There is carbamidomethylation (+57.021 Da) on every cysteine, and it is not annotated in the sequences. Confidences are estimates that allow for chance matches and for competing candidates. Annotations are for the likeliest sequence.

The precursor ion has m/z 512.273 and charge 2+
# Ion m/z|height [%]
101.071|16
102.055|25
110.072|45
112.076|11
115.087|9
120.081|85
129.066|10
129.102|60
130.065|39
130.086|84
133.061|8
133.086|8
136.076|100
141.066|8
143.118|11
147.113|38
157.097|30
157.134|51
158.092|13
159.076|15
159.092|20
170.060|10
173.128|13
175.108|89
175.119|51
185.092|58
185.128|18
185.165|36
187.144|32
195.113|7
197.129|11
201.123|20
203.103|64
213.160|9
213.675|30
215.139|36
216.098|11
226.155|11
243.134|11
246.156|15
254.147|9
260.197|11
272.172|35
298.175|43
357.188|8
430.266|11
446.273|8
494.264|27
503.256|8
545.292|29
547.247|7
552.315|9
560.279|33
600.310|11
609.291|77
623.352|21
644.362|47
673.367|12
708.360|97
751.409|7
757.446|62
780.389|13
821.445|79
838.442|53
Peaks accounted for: 147.113 -> y1 +K; 260.197 -> y2 +L; 494.264 -> y4 +SM[+15.9949]; 609.291 -> y5 +D; 708.360 -> y6 +V; 821.445 -> y7 +L; 203.103 -> b2 +TT; 129.102 -> y1-H2O; 130.086 -> y1-NH3; 430.266 -> y4-CH4SO; 545.292 -> y5-CH4SO; 644.362 -> y6-CH4SO; 757.446 -> y7-CH4SO; 185.092 -> b2-H2O; 298.175 -> b3-H2O; 175.108 -> a2
First choice: TTLVDSM[+15.9949]LK (99%)
Modified residues: oxidation on M7
Elemental formula: C43H78N10O16S
Calculated monoisotopic mass: 1022.5318 Da
Share of listed intensity explained: 45%
Backbone bonds with an ion: 6 of 8
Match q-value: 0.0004
Measured neutral mass: 1022.531 Da

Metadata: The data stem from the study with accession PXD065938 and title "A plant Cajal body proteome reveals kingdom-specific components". The sample was sourced from Nicotiana benthamiana. Experimental condition: material: leaf; extract: streptavidin-enriched biotinylated proteins; treatment: biotin labelling; method: Q Exactive HF, top7; pooled peak list. Protease used: trypsin. Multiply charged fragments may be listed at their singly charged m/z, since the data were charge-deconvoluted.